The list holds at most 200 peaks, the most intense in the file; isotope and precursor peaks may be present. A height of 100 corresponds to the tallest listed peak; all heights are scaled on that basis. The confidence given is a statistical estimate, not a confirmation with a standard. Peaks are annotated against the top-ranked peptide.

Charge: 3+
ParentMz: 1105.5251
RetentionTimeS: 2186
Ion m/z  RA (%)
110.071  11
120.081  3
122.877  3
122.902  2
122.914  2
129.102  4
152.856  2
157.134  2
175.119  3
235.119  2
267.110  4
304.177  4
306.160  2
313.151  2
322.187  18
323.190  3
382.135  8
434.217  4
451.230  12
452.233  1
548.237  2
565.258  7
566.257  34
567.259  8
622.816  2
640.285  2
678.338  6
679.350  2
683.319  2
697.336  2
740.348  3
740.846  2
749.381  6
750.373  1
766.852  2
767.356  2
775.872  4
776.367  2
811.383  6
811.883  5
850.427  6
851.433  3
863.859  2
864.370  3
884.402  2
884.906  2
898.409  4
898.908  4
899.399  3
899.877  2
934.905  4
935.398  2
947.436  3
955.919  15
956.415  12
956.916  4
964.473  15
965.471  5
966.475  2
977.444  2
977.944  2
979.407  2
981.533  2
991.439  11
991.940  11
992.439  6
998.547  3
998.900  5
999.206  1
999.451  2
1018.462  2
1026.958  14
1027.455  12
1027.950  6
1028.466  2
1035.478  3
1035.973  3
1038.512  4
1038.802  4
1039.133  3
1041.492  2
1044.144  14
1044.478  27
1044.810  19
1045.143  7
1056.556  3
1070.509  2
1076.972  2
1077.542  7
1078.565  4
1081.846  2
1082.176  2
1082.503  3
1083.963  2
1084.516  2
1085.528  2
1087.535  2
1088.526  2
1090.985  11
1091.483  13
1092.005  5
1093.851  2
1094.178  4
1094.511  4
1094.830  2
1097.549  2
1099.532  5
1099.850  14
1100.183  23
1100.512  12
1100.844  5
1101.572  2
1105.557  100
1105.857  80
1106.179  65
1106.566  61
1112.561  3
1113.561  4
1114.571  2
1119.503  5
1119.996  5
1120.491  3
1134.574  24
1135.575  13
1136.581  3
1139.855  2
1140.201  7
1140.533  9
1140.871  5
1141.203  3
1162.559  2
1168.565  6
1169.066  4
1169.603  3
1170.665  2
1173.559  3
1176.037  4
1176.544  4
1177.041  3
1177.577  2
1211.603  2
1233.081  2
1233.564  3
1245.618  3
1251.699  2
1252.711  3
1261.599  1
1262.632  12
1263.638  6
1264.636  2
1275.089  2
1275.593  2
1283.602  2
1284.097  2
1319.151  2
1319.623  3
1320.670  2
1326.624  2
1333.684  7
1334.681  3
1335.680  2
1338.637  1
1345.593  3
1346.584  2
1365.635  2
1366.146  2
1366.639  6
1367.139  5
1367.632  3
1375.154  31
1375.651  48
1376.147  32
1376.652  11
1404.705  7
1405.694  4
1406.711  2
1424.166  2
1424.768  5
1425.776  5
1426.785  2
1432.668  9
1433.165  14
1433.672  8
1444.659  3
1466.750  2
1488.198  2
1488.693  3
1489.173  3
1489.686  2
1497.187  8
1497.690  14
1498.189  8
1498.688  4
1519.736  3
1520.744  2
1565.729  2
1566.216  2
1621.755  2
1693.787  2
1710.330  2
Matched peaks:
| m/z | ion |
|---|---|
| 110.071 | imm H |
| 157.134 | a2 |
| 175.119 | y1 |
| 267.110 | int(HE) |
| 304.177 | b3-H2O |
| 306.160 | y2 |
| 322.187 | b3 |
| 323.190 | b3 isotope |
| 382.135 | int(HED) |
| 434.217 | y3 |
| 451.230 | b4 |
| 452.233 | b4 isotope |
| 565.258 | y4 |
| 566.257 | b5 |
| 567.259 | b5 isotope |
| 622.816 | y11-H2O²⁺ |
| 640.285 | b12²⁺ |
| 678.338 | y5 |
| 740.348 | b14²⁺ |
| 740.846 | b14²⁺ isotope |
| 749.381 | y6 |
| 766.852 | b15-H2O²⁺ |
| 767.356 | b15-NH3²⁺ |
| 775.872 | b15²⁺ |
| 776.367 | b15²⁺ isotope |
| 811.383 | b16²⁺ |
| 811.883 | b16²⁺ isotope |
| 850.427 | y7 |
| 851.433 | y7 isotope |
| 898.409 | b17²⁺ |
| 898.908 | b17²⁺ isotope |
| 947.436 | y8-NH3 |
| 955.919 | b18²⁺ |
| 956.415 | b18²⁺ isotope |
| 956.916 | b18²⁺ 2nd isotope |
| 964.473 | y8 |
| 965.471 | y8 isotope |
| 966.475 | y8 2nd isotope |
| 979.407 | b9 |
| 991.439 | b19²⁺ |
| 991.940 | b19²⁺ isotope |
| 992.439 | b19²⁺ 2nd isotope |
| 1026.958 | b20²⁺ |
| 1027.455 | b20²⁺ isotope |
| 1027.950 | b20²⁺ 2nd isotope |
| 1044.144 | y29³⁺ |
| 1044.478 | y29³⁺ isotope |
| 1044.810 | y29³⁺ 2nd isotope |
| 1045.143 | y29³⁺ 3rd isotope |
| 1077.542 | y9 |
| 1090.985 | b21²⁺ |
| 1091.483 | b21²⁺ isotope |
| 1099.850 | p-NH3³⁺ |
| 1100.183 | p-NH3³⁺ isotope |
| 1100.512 | p-NH3³⁺ 2nd isotope |
| 1100.844 | p-NH3³⁺ 3rd isotope |
| 1119.503 | b22²⁺ |
| 1119.996 | b22²⁺ isotope |
| 1120.491 | b22²⁺ 2nd isotope |
| 1134.574 | y10 |
| 1135.575 | y10 isotope |
| 1136.581 | y10 2nd isotope |
| 1168.565 | y22²⁺ |
| 1169.066 | y22²⁺ isotope |
| 1176.037 | b23²⁺ |
| 1176.544 | b23²⁺ isotope |
| 1177.041 | b23²⁺ 2nd isotope |
| 1245.618 | y11-NH3 |
| 1262.632 | y11 |
| 1263.638 | y11 isotope |
| 1264.636 | y11 2nd isotope |
| 1283.602 | b25²⁺ |
| 1284.097 | b25²⁺ isotope |
| 1326.624 | y25²⁺ |
| 1333.684 | y12 |
| 1334.681 | y12 isotope |
| 1335.680 | y12 2nd isotope |
| 1366.639 | b27-H2O²⁺ |
| 1367.139 | b27-H2O²⁺ isotope |
| 1367.632 | b27-H2O²⁺ 2nd isotope |
| 1375.154 | y26²⁺ |
| 1375.651 | y26²⁺ isotope |
| 1376.147 | y26²⁺ 2nd isotope |
| 1376.652 | y26²⁺ 3rd isotope |
| 1404.705 | y13 |
| 1432.668 | y27²⁺ |
| 1433.165 | y27²⁺ isotope |
| 1433.672 | y27²⁺ 2nd isotope |
| 1497.187 | y28²⁺ |
| 1497.690 | y28²⁺ isotope |
| 1498.189 | y28²⁺ 2nd isotope |
| 1498.688 | y28²⁺ 3rd isotope |
| 1519.736 | y14 |
| 1520.744 | y14 isotope |
| 1565.729 | y29²⁺ |
| 1621.755 | b16 |
| 1693.787 | y15 |
Peptide call: ALHEDPSNDRGSLSAAC[Propionamide]DAAQGLNTALMQMR
Est. probability: 0.90
Other candidates: none found
Modified residues: propionamide on C17; Molecular formula: C133H220N44O49S3; Intensity explained: 58%; Backbone bonds with an ion: 24 of 30; Organism: Akkermansia muciniphila; Measured neutral mass: 3313.553 Da

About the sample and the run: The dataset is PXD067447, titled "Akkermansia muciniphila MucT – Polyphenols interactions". Organism: Akkermansia muciniphila ATCC BAA-835. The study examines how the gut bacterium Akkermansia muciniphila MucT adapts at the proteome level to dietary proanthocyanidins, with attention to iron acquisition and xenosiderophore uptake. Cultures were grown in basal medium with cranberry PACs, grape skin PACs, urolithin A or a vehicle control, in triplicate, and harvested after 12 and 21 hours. Sample details: strain: MucT (ATCC BAA-835); material: cells; medium: basal medium; treatment: vehicle control; time: 21 h. The sample was digested using trypsin. Instrument: Orbitrap Exploris 480; fragmentation: HCD.